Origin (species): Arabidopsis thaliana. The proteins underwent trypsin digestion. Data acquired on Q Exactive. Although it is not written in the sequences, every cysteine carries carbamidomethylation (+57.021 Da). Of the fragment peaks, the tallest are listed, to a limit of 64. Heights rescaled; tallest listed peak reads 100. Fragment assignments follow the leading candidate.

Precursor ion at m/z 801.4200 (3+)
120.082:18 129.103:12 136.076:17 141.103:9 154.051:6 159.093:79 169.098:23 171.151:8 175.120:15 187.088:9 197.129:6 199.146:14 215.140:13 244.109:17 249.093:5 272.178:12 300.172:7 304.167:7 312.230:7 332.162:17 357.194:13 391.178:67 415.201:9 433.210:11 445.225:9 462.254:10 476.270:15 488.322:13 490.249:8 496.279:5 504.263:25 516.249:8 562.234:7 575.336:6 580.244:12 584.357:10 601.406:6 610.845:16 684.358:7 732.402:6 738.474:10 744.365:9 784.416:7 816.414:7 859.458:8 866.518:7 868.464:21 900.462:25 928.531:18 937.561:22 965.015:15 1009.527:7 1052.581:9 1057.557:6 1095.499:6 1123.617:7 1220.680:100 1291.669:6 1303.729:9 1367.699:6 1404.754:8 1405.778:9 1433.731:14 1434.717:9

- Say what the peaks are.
  y1 +R at 175.12; y4 +TVL at 488.32; y5 +I at 601.41; y6 +H at 738.47; y7 +Q at 866.52; y8 +A at 937.56; y9 +D at 1052.58; y10 +A at 1123.62; y11 +P at 1220.68; y11²⁺ at 610.85; y12 +M[Oxidation] at 1367.70; y12²⁺ at 684.36; y14²⁺ +YT at 816.41; y16²⁺ +PA at 900.46; b3 +FGW at 391.18; b4 +I at 504.26; y14-CH4SO²⁺ at 784.42; y16-CH4SO²⁺ at 868.46; b2-H2O at 187.09; a4 at 476.27; PA-CO internal at 141.10; PA internal at 169.10; VP internal at 197.13; IT internal at 215.14; GW internal at 244.11; TM[Oxidation] internal at 249.09; WI-CO internal at 272.18; WI internal at 300.17; PAY internal at 332.16; GWI internal at 357.19; PAYT internal at 433.21; PAYTM[Oxidation] internal at 580.24; imm. F at 120.08; imm. Y at 136.08; imm. W at 159.09

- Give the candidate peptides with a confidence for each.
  {"FGWIVPAYTM[Oxidation]PADAQHITVLR": "confident, 99%"}